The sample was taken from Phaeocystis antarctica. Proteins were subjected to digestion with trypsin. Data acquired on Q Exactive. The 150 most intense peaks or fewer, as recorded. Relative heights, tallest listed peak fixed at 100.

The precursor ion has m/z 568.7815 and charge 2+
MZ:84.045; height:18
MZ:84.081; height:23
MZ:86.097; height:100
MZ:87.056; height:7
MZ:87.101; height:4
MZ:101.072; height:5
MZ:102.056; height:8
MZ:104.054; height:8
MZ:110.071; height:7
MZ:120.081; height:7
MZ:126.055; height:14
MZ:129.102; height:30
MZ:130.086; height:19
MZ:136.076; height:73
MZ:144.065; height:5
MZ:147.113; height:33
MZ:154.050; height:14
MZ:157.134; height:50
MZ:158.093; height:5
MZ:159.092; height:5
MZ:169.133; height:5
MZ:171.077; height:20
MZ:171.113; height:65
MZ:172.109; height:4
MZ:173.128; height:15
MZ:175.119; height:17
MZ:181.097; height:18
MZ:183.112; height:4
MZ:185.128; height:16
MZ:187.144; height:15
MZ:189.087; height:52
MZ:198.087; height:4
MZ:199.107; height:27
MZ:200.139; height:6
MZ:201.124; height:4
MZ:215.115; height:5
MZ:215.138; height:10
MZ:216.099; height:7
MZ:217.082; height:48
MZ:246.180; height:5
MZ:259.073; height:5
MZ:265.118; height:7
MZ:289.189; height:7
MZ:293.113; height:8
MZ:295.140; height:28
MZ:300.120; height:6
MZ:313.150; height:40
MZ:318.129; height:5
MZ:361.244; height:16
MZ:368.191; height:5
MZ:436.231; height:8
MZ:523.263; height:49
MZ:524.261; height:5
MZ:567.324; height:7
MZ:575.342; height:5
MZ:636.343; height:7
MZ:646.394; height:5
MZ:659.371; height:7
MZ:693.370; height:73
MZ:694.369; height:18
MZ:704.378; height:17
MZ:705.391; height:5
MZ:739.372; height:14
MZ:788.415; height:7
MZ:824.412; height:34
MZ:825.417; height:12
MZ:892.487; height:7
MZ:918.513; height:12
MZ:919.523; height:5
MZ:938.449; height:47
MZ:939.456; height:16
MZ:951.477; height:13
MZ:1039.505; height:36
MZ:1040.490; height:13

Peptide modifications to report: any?
No.

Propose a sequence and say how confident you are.
#1 PTNMGISGFGR	0.99

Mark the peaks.
  86.10 immonium L/I
  87.06 immonium N
  87.10 immonium L/I iso1
  104.05 immonium M
  120.08 immonium F
  158.09 y1-NH3
  171.11 a2
  173.13 internal IS-CO
  175.12 y1
  181.10 b2-H2O
  183.11 internal IS-H2O
  198.09 internal TN-H2O
  199.11 b2
  201.12 internal IS
  215.12 y2-NH3
  216.10 internal TN
  295.14 b3-H2O
  313.15 b3
  436.23 y4
  523.26 y5
  636.34 y6
  693.37 y7
  694.37 y7 iso1
  824.41 y8
  825.42 y8 iso1
  938.45 y9
  939.46 y9 iso1
  1039.51 y10